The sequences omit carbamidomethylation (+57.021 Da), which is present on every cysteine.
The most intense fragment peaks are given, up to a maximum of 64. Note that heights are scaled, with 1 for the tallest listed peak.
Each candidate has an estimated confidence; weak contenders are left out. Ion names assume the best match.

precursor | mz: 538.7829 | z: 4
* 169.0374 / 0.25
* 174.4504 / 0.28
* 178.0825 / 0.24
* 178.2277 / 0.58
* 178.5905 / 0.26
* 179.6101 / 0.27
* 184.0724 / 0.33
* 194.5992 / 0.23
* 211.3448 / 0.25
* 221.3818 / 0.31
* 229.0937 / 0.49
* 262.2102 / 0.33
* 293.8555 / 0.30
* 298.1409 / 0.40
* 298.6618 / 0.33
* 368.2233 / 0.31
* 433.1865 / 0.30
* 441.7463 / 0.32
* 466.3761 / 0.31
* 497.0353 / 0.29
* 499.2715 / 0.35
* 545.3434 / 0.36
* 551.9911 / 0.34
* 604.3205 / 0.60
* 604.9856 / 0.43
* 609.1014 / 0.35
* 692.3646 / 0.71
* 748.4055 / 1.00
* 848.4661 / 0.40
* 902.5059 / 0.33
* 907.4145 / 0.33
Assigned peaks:
b2: 229.0937
y12³⁺: 499.2715
y4: 545.3434
y15³⁺: 604.3205
y12²⁺: 748.4055
y14²⁺: 848.4661
y7: 902.5059
Interpretation: NNIDSILTQHNKNDKEIR, probability 0.90
Precursor error: -0.3 ppm; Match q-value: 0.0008; From protein: Zinc finger protein, putative (PBANKA_0100800, A0A509ABF0); Species: Plasmodium berghei; Stretches of unproven order: S5-I6, L7-N11, K12-D14, K15-R18

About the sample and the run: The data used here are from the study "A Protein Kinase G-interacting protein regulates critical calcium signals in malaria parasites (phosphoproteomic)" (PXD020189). Source species: Plasmodium berghei ANKA. Sample details: strain: ANKA. The proteins had been digested by trypsin. The instrument was Orbitrap Fusion Lumos.